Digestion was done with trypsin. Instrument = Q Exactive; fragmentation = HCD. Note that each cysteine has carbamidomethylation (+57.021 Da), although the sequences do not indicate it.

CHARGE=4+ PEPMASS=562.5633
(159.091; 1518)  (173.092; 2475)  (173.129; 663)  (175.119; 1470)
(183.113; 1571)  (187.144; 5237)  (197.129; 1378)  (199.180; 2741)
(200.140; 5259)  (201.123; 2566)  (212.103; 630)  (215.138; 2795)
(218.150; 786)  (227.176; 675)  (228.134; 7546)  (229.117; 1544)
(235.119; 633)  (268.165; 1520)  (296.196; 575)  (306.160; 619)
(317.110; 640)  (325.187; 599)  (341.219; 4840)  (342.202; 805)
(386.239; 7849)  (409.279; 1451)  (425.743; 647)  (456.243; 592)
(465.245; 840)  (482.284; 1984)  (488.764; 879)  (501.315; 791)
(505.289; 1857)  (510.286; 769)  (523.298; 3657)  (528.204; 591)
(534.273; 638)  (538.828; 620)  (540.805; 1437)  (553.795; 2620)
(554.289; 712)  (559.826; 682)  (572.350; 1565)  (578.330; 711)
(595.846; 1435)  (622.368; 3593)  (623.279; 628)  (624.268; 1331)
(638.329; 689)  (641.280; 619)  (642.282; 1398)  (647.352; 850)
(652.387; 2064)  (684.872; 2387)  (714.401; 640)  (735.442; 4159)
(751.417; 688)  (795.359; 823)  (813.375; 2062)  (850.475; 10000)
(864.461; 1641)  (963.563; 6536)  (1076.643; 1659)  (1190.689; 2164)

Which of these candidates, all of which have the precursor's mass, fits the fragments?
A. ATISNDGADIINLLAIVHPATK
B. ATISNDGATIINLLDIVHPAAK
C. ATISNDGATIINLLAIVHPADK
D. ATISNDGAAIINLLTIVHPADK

Best fit: B
The number of matched b and y ions is 2 for A, 15 for B, 10 for C and 1 for D.

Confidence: firm, 99%
Peaks accounted for: 218.150 (y2), 386.239 (y4), 523.298 (y5), 622.368 (y6), 735.442 (y7), 850.475 (y8), 425.743 (y8²⁺), 963.563 (y9), 482.284 (y9²⁺), 1076.643 (y10), 538.828 (y10²⁺), 1190.689 (y11), 595.846 (y11²⁺), 652.387 (y12²⁺), 173.092 (b2), 200.140 (y2-H2O), 201.123 (y2-NH3), 268.165 (b3-H2O), 641.280 (b7-H2O), 642.282 (b7-NH3), 813.375 (b9-H2O), 187.144 (internal TI-CO), 197.129 (internal TI-H2O), 199.180 (internal II-CO), 215.138 (internal TI), 227.176 (internal II), 228.134 (internal IN), 229.117 (internal LD), 235.119 (internal HP), 317.110 (internal SND), 341.219 (internal IIN), 342.202 (internal LLD), 456.243 (internal NLLD), 465.245 (internal DIVH)